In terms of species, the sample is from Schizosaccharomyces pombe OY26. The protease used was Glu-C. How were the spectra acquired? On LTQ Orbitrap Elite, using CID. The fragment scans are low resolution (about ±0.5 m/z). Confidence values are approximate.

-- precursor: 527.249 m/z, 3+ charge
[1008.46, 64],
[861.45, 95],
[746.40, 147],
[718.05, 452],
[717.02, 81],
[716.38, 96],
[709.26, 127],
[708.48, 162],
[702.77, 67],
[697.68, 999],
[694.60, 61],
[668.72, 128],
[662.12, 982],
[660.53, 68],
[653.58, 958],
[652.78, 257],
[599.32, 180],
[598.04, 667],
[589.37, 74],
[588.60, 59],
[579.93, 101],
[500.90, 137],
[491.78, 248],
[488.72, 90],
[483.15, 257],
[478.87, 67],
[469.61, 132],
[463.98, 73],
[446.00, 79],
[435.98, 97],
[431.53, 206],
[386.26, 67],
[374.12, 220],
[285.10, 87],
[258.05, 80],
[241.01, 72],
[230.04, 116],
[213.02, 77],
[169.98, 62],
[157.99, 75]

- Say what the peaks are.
  285.10 → y2
599.32 → y5
746.40 → y6
374.12 → y6 2+
861.45 → y7
431.53 → y7 2+
1008.46 → y8
598.04 → y9 2+
662.12 → y10 2+
697.68 → y11 2+
258.05 → b2
386.26 → b3
717.02 → b11 2+
652.78 → y10-H2O 2+
230.04 → a2

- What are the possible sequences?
  WAQWFDFSKVHE
Match confidence: 99%
Competing matches: none

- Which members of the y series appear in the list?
  y2, y5, y6, y7, y8, y9, y10 and y11.

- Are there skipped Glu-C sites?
  It has none.

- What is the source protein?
  SWI/SNF and RSC complexes subunit ssr1 (ssr1, O13788), residues 57 to 68.

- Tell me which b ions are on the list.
  b2, b3 and b11.